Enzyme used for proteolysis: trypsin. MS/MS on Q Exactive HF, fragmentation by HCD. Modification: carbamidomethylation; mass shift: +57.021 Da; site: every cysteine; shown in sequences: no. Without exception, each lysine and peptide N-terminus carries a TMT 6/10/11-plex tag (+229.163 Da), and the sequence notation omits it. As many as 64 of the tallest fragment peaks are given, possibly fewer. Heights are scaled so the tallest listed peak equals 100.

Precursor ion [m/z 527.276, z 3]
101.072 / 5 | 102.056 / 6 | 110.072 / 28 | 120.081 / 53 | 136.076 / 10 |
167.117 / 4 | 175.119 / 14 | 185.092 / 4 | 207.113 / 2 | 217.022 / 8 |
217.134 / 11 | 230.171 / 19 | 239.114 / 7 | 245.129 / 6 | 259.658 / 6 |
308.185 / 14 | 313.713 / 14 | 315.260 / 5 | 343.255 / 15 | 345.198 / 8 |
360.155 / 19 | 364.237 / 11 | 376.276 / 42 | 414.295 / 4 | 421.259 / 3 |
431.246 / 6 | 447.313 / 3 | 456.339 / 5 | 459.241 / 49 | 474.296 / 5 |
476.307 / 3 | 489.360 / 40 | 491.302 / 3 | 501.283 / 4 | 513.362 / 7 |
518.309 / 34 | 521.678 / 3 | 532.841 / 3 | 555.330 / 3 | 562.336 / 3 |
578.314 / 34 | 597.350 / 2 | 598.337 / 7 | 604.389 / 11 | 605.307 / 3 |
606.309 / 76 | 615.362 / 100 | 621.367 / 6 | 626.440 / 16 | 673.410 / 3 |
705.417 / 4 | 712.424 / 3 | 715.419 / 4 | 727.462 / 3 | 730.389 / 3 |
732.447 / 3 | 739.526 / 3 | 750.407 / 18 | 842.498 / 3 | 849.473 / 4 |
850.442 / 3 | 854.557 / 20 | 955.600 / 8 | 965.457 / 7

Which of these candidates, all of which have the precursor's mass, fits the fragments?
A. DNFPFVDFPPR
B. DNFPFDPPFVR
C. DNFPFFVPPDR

DNFPFDPPFVR, option B. b and y ions with a match: 6 for A, 11 for B and 6 for C.

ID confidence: near certain, 99%
Assignments: 615.362 (y5); 606.309 (b3); 120.081 (F immonium); 459.241 (b2); 578.314 (a3); 518.309 (y4); 360.155 (int PFD); 230.171 (tag ion); 175.119 (y1); 308.185 (y5^2); 217.134 (int FP-CO); 345.198 (b1); 965.457 (b6); 598.337 (y5-NH3); 431.246 (a2); 245.129 (int FP); 259.658 (y4^2); 501.283 (y4-NH3); 421.259 (y3); 730.389 (y6)
Probable co-eluting peptide: IMFEVQDLK, 3+, precursor 527.64. Ions: 376.276 (y1); 474.296 (b2); 489.360 (y2); 604.389 (y3); 621.367 (b3); 732.447 (y4); 750.407 (b4); 849.473 (b5)